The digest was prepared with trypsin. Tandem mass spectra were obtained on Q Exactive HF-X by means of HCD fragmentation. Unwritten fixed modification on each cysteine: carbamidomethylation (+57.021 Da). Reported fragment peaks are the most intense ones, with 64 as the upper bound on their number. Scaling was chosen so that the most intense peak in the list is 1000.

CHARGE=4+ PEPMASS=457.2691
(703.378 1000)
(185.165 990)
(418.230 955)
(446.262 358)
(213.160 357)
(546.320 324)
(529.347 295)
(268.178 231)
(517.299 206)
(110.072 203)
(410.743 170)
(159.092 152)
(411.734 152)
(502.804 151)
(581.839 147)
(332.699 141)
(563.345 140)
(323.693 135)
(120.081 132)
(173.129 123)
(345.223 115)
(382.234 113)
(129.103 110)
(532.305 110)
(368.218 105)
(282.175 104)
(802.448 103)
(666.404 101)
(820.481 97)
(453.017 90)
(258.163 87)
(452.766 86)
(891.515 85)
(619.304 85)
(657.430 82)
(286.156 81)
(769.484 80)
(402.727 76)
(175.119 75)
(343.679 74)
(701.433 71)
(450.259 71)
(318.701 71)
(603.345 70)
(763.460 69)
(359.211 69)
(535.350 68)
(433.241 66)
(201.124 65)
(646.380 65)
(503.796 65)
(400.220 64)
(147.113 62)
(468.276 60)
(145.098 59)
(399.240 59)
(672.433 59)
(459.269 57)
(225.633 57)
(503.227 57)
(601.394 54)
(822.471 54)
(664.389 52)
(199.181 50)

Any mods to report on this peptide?
No.

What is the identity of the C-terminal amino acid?
Arginine [R].

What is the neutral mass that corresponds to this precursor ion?
In daltons, 1825.047, from (m/z − 1.00728) × 4.

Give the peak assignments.
y1 +R: 175.12
y3 +LG: 345.22
y5 +AI: 529.35
y6 +H: 666.40
y7 +P: 763.46
y7^2: 382.23
y8 +G: 820.48
y8^2: 410.74
y9 +A: 891.52
y9^2: 446.26
y10^2 +L: 502.80
y11^2 +S: 546.32
y12^2 +A: 581.84
b4: 450.26
b4^2: 225.63
b5 +L: 563.35
b5^2: 282.18
b6 +T: 664.39
b6^2: 332.70
b7^2 +A: 368.22
b8^2 +S: 411.73
b9^2 +L: 468.28
b10^2 +A: 503.80
b11^2 +G: 532.31
b13^3 +PH: 433.24
b6-18: 646.38
b6-18^2: 323.69
b7-18^2: 359.21
b8-18^2: 402.73
b9-18^2: 459.27
a5: 535.35
prec-18^4: 452.77
prec-17^4: 453.02
internal SL-28: 173.13
internal SL: 201.12
imm(H): 110.07

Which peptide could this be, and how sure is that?
1. HRVGLTASLAGPHAILGR | 99%
Probably mixed in: VKDCPPADLIIK (3+), giving y1 147.11, b4 503.23, y5 601.39, y6 672.43, y7 769.48